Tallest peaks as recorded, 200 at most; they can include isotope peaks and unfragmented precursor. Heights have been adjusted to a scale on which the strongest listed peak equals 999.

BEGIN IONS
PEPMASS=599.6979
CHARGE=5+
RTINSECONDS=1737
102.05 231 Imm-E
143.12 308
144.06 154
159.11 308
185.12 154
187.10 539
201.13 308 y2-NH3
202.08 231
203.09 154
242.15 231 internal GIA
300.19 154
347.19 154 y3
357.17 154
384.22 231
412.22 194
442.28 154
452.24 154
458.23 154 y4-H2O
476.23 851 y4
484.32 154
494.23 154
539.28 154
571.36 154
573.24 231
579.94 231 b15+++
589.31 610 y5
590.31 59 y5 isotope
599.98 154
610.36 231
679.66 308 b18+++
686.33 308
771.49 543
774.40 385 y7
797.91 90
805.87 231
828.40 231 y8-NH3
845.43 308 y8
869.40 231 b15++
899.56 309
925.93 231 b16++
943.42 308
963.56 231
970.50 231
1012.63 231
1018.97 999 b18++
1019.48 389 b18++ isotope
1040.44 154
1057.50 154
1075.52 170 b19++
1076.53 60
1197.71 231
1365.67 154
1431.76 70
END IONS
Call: AYGWHTIHIKEGDNDLEGIANAIEEAK (confidence 0.90)
PTMs: none
Elemental formula: C132H200N36O44
Theoretical neutral mass: 2993.4519 Da
Error: +0.4 ppm
Matched intensity: 45%
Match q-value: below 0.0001

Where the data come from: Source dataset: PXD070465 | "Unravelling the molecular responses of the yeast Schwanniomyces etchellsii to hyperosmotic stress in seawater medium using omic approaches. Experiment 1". Sample details: organism: Schwanniomyces etchellsii; strain: CECT 11406; material: yeast cells. Cleavage enzyme: trypsin. Spectrometer: TripleTOF 6600+.